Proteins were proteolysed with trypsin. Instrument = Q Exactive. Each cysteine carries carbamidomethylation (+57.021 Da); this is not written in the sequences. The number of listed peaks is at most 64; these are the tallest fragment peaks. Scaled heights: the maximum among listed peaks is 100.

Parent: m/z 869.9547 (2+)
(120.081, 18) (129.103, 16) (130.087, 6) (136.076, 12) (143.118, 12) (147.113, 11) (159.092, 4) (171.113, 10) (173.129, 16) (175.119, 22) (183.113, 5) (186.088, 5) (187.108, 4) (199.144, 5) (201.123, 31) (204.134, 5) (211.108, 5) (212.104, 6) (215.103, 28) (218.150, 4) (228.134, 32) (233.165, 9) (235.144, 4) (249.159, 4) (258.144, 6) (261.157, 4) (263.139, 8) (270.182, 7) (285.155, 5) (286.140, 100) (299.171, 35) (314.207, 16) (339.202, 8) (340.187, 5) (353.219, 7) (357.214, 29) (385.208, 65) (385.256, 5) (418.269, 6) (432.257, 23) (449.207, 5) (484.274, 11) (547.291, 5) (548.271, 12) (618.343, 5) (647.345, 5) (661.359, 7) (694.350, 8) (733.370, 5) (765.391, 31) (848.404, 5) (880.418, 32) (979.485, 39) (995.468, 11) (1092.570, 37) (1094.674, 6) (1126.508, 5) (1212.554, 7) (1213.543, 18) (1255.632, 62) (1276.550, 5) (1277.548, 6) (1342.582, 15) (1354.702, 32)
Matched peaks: 175.119 y1 +R | 432.257 y3 +KE | 694.350 y5 +FD | 765.391 y6 +A | 880.418 y7 +D | 979.485 y8 +V | 1092.570 y9 +L | 1255.632 y10 +Y | 1354.702 y11 +V | 215.103 b2 +VD | 286.140 b3 +A | 385.208 b4 +V | 484.274 b5 +V | 647.345 b6 +Y | 187.108 a2 | 258.144 a3 | 357.214 a4 | 143.118 internal-AV-CO | 171.113 internal-AV | 199.144 internal-VV | 235.144 internal-VY-CO | 263.139 internal-VY | 270.182 internal-AVV | 120.081 immonium F | 136.076 immonium Y
Best candidate: VDAVVYLVDAFDKER
Probability correct: 99%
Lower-ranked matches: none
Formula: C79H123N19O25
Theoretical neutral mass: 1737.8938 Da
Precursor error: +0.6 ppm
Explained intensity: 62%
Cleavages seen: 11 of 14
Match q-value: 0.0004
Precursor neutral mass: 1737.895 Da